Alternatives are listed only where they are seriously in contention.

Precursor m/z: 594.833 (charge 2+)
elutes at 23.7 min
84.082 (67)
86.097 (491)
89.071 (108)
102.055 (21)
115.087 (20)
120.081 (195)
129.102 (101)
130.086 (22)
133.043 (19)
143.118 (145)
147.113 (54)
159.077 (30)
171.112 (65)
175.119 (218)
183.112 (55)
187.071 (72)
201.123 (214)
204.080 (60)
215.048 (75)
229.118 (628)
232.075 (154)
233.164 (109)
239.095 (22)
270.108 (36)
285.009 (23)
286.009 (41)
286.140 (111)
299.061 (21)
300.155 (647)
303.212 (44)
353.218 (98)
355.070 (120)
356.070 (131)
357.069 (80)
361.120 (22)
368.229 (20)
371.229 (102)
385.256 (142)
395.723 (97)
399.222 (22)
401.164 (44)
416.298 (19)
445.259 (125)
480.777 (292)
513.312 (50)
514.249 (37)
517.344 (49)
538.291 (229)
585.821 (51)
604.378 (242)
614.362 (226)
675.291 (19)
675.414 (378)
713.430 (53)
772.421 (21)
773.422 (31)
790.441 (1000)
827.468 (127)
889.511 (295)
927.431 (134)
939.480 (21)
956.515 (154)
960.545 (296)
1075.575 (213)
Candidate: IDAVDASTIKR [0.99]
Modifications: none | Elemental formula: C50H89N15O18 | Calculated monoisotopic mass: 1187.6510 Da | Share of listed intensity explained: 71% | Bond coverage: 10 of 10 | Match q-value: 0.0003 | Neutral mass: 1187.651 Da | Residues whose order the peaks leave open: none
Ion assignments: 84.082 is immonium K-17, 86.097 is immonium L/I, 143.118 is internal AV-28, 159.077 is internal AS, 171.112 is internal AV, 175.119 is y1, 187.071 is internal DA, 201.123 is a2, 229.118 is b2, 286.140 is internal DAV, 300.155 is b3, 303.212 is y2, 371.229 is a4, 395.723 is y7^2+, 399.222 is b4, 401.164 is internal DAVD, 416.298 is y3, 445.259 is y8^2+, 480.777 is y9^2+, 514.249 is b5, 517.344 is y4, 538.291 is y10^2+, 585.821 is precursor-18^2+, 604.378 is y5, 675.414 is y6, 773.422 is y7-17, 790.441 is y7, 889.511 is y8, 960.545 is y9, 1075.575 is y10

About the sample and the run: enzyme=trypsin. The instrument in this experiment was Q Exactive HF.